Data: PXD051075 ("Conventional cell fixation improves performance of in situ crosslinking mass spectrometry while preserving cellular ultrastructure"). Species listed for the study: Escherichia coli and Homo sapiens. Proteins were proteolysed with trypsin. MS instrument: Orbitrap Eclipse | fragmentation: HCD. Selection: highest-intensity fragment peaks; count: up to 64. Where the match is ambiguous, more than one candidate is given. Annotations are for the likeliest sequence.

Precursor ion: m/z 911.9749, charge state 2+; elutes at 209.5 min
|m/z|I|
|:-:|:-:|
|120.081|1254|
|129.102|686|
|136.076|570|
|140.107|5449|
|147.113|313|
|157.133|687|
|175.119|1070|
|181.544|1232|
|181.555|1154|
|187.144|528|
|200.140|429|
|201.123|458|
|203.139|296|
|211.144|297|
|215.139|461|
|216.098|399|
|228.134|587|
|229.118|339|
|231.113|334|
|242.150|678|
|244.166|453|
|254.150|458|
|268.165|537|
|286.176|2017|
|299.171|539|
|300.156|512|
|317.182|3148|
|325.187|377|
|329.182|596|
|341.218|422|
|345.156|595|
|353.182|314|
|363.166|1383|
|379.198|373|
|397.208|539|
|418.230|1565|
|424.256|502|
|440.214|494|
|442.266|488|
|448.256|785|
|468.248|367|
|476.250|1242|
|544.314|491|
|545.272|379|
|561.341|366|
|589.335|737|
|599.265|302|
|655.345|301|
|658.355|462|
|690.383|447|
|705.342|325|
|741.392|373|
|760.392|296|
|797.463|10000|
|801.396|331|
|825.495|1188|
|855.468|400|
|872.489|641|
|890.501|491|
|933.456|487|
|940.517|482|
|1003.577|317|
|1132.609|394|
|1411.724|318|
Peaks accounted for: y2 317.182; y3 418.230; y6 705.342; y8 933.456; b3 363.166; b4 476.250; b5 589.335; b6 690.383; b8 890.501; b9 1003.577; y2-H2O 299.171; y2-NH3 300.156; b2-H2O 231.113; b3-H2O 345.156; b7-NH3 760.392; b8-H2O 872.489; a4 448.256; a5 561.341; internal-TNL 329.182; internal-NLL 341.218; internal-TNLL 442.266; F immonium 120.081
Plausible peptides:
* FTNLLTSILDSAETK[Propionyl]N (good)
Mods: propionylation on K15
Backbone bonds with an ion: 9 of 15
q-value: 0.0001
Observed mass: 1821.935 Da
Stretches of unproven order: F1-N3, S7-I8, S11-E13, K15-N16